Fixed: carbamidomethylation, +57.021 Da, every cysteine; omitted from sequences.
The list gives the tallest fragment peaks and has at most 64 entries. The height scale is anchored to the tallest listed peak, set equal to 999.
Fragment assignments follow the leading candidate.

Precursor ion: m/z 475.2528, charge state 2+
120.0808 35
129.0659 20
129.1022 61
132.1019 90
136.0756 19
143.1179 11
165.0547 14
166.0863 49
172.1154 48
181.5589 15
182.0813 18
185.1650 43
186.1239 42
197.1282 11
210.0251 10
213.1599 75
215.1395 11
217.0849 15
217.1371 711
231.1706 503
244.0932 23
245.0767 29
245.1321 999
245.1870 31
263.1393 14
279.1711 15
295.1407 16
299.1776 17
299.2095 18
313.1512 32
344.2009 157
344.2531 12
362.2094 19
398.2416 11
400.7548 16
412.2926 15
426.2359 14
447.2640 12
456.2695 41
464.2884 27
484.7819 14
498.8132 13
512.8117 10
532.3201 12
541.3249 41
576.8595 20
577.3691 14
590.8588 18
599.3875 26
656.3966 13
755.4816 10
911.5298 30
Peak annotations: F immonium = 120.08; b2 = 129.07; y1 = 166.09; b3 = 244.09; y2 = 279.17; y4-17 = 447.26; y4 = 464.29; y5 = 577.37
Call: GADEIGKLF - 0.90
Mods: none
Calculated monoisotopic mass: 948.4916 Da
Precursor error: -0.6 ppm
Explained intensity: 5%
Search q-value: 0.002
Protein match: DAZ-associated protein 1 (DAZAP1, Q96EP5)
Observed mass: 948.491 Da

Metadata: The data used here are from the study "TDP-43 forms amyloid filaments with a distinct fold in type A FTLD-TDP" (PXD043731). The analysed material came from Homo sapiens. Sarkosyl-insoluble, pronase-treated TDP-43 filaments dissolved in HFIP, reduced, alkylated, chymotrypsin-digested, STAGE-tip fractionated; nanoLC C18 (HSS T3) on Orbitrap Eclipse, DDA HCD MS2. Enzyme used for proteolysis: chymotrypsin. MS/MS on Orbitrap Eclipse, fragmentation by HCD.